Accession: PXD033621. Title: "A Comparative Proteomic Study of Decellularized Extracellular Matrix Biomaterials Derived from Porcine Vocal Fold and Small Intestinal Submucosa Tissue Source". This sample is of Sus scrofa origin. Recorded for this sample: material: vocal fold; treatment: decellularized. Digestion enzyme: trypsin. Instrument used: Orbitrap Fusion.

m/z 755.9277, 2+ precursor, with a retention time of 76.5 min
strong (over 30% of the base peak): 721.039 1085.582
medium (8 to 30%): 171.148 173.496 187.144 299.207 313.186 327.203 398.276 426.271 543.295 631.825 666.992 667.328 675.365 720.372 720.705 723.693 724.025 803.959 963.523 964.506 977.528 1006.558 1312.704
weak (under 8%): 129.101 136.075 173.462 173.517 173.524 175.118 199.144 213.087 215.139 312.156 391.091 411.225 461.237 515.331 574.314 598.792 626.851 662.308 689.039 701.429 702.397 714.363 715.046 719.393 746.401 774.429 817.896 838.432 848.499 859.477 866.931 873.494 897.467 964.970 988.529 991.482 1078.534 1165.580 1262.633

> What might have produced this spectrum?
VVGGLPDVVTIQEGK (very strong)

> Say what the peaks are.
461.237: y4
574.314: y5
675.365: y6
774.429: y7
873.494: y8
988.529: y9
1085.582: y10
543.295: y10++
1312.704: y13
199.144: b2
313.186: b4
426.271: b5
129.101: y1-H2O
171.148: a2
398.276: a5
312.156: internal PDV
327.203: internal VGGL
411.225: internal PDVV

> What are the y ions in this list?
y4, y5, y6, y7, y8, y9, y10 and y13.

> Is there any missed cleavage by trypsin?
Missed cleavages: none.